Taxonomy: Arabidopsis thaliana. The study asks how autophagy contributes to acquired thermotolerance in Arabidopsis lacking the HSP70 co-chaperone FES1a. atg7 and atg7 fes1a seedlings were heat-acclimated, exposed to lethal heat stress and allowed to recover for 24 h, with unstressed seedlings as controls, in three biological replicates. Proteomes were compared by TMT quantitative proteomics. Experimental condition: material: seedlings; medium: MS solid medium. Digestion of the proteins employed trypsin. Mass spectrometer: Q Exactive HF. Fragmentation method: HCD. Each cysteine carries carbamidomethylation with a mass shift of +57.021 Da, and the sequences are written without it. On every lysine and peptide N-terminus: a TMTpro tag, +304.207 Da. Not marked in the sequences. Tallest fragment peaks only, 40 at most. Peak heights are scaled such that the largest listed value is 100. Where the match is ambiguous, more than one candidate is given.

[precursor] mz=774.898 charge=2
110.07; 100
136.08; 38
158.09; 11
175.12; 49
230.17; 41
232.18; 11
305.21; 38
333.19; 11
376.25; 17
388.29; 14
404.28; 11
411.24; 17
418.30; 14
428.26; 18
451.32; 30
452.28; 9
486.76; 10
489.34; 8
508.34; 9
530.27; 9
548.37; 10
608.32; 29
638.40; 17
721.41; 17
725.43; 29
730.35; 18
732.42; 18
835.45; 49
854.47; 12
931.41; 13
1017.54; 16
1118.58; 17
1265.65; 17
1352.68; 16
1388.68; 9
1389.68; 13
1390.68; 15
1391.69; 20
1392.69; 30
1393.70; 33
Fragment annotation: {"175.12": "y1+ +R", "931.41": "y7+", "376.25": "b1+ +A", "489.34": "b2+ +L", "732.42": "b4+ +EN", "158.09": "y1-NH3+", "136.08": "imm(Y)", "305.21": "intact tag"}
Putative IDs:
1. ALENYAYNMR (0.99)
Intensity explained: 22% | Specificity: one end was not made by the enzyme | Order not fixed by the main ion series: Y5-M9